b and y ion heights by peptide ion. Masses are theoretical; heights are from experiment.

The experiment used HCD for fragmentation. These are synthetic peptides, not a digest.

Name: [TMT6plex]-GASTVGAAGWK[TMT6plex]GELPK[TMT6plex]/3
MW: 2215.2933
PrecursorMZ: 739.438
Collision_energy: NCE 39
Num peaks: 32
287.192 15 b1
358.229 17 b2
376.276 20 y1
445.261 15 b3
473.328 100 y2
546.308 28 b4
565.371 13 y6²⁺
586.413 18 y3
645.377 20 b5
658.411 9 y7²⁺
686.921 12 y8²⁺
702.398 20 b6
715.455 4 y4
722.440 9 y9²⁺
722.919 20 b11²⁺
751.430 8 b12²⁺
757.958 3 y10²⁺
772.477 26 y5
773.435 22 b7
786.469 12 y11²⁺
815.951 31 b13²⁺
836.003 5 y12²⁺
844.473 13 b8
872.493 14 b14²⁺
886.527 3 y13²⁺
901.494 13 b9
930.043 5 y14²⁺
965.562 1 y15²⁺
1087.573 4 b10
1129.734 3 y6
1372.835 1 y8
1444.831 1 b11

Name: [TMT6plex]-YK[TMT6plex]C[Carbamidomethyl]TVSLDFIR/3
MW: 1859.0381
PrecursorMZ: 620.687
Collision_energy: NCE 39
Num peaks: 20
175.119 43 y1
288.203 4 y2
375.749 4 b2²⁺
393.234 10 b1
435.271 59 y3
455.765 4 b3²⁺
506.289 18 b4²⁺
550.298 6 y4
555.823 14 b5²⁺
599.339 24 b6²⁺
655.881 4 b7²⁺
663.382 4 y5
713.394 100 b8²⁺
734.413 10 y10²⁺
750.414 10 y6
786.928 10 b9²⁺
843.470 16 b10²⁺
849.483 8 y7
950.531 6 y8
1110.561 6 y9

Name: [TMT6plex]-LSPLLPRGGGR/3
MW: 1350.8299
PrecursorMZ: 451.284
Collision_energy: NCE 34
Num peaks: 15
175.119 18 y1
289.162 4 y3
300.172 24 y6²⁺
343.254 22 b1
346.183 33 y4
356.714 5 y7²⁺
430.286 87 b2
461.783 33 y9²⁺
503.834 4 b7²⁺
505.299 45 y10²⁺
527.339 4 b3
589.366 13 b10²⁺
640.423 100 b4
712.421 2 y7
753.507 15 b5

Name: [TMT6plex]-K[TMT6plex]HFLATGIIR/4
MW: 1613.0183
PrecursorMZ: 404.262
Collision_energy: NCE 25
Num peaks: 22
175.119 7 y1
242.167 5 b2³⁺
280.182 5 y5²⁺
288.203 14 y2
291.190 20 b3³⁺
294.218 3 b1²⁺
328.885 15 b4³⁺
352.564 10 b5³⁺
362.747 84 b2²⁺
386.246 2 b6³⁺
401.287 8 y3
405.253 3 b7³⁺
436.281 100 b3²⁺
458.309 37 y4
492.823 33 b4²⁺
528.342 29 b5²⁺
559.356 35 y5
578.866 3 b6²⁺
587.428 1 b1
607.377 7 b7²⁺
630.393 38 y6
743.477 2 y7

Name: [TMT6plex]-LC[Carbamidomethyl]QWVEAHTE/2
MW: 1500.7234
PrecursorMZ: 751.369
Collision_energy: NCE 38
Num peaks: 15
148.060 7 y1
249.108 18 y2
343.254 24 b1
386.167 30 y3
457.204 9 y4
503.285 27 b2
586.247 4 y5
627.319 6 b8²⁺
631.344 93 b3
677.842 10 b9²⁺
685.315 2 y6
817.423 84 b4
916.491 51 b5
1045.534 100 b6
1116.571 59 b7

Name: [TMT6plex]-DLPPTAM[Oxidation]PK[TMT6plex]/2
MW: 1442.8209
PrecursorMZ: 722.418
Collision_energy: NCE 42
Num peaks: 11
345.197 100 b1
346.204 9 y4²⁺
376.276 10 y1
445.254 1 y6²⁺
458.281 33 b2
473.328 50 y2
493.781 2 y7²⁺
555.334 8 b3
753.434 3 b5
824.472 4 b6
986.554 1 y7

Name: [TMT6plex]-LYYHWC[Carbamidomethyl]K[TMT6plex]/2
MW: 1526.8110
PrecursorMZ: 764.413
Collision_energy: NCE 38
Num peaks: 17
343.254 100 b1
376.276 42 y1
403.724 2 b4²⁺
430.226 13 y4²⁺
506.318 100 b2
511.758 3 y5²⁺
536.306 92 y2
576.779 1 b6²⁺
593.289 4 y6²⁺
669.381 66 b3
722.386 91 y3
806.440 51 b4
859.445 48 y4
992.519 10 b5
1022.508 18 y5
1152.550 3 b6
1185.571 16 y6

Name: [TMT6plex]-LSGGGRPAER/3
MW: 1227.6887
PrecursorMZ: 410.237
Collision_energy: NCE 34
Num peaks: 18
175.119 52 y1
236.629 26 y4²⁺
304.162 6 y2
343.254 13 b1
371.701 2 y7²⁺
375.199 13 y3
379.230 38 b6²⁺
400.212 5 y8²⁺
427.756 2 b7²⁺
430.286 10 b2
443.728 25 y9²⁺
463.274 14 b8²⁺
472.251 100 y4
487.308 16 b3
527.796 40 b9²⁺
544.329 21 b4
601.351 17 b5
886.449 2 y9